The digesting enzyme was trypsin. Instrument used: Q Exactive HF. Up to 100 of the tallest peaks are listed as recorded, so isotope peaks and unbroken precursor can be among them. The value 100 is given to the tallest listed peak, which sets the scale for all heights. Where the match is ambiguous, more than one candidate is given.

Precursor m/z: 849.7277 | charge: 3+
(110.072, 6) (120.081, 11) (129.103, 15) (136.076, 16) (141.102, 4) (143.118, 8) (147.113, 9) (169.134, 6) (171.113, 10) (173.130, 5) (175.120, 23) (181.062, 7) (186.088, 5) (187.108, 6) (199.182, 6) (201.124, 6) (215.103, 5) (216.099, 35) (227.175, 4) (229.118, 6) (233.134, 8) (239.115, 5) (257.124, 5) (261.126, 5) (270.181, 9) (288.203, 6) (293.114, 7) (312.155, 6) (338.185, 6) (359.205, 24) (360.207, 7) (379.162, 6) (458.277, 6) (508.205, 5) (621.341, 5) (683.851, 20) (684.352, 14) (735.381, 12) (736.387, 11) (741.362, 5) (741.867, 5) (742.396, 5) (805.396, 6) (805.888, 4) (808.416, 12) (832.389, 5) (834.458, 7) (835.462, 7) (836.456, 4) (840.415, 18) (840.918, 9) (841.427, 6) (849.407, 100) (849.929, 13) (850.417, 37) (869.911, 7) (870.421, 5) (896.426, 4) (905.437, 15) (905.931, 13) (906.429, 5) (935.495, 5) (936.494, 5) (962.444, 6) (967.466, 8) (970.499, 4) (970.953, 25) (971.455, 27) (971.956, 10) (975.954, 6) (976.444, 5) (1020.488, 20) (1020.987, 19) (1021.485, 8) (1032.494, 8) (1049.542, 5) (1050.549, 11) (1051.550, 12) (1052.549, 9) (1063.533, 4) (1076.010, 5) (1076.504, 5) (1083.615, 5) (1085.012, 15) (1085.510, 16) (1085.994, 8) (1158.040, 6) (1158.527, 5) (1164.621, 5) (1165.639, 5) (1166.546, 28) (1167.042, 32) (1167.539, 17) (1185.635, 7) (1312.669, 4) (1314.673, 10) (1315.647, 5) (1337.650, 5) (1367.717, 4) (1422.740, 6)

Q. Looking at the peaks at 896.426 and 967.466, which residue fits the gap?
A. The match is alanine (A): gap 71.040, residue mass 71.037.

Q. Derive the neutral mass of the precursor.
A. The m/z less the proton mass (1.00728), all multiplied by 3, is 2546.161 Da.

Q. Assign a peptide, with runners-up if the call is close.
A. SQYEVMAEQN(+0.98)RKDAEAWFTSR (98%)

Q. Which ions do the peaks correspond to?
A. 175.120 y1 | 896.426 y7 | 967.466 y8 | 683.851 y11++ | 741.362 y12++ | 805.396 y13++ | 869.911 y14++ | 905.437 y15++ | 970.953 y16++ | 1020.488 y17++ | 1085.012 y18++ | 1166.546 y19++ | 216.099 b2 | 379.162 b3 | 508.205 b4 | 962.444 y16-NH3++ | 1076.010 y18-H2O++ | 1158.040 y19-NH3++ | 120.081 imm(F) | 136.076 imm(Y) | 684.352 y11++ M+1 | 741.867 y12++ M+1 | 905.931 y15++ M+1 | 906.429 y15++ M+2 | 971.455 y16++ M+1 | 971.956 y16++ M+2 | 1020.987 y17++ M+1 | 1021.485 y17++ M+2 | 1076.504 y18-H2O++ M+1 | 1085.510 y18++ M+1 | 1167.042 y19++ M+1 | 1167.539 y19++ M+2

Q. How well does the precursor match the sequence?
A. Taking 849.7238 as the calculated m/z, the error equals +4.6 ppm.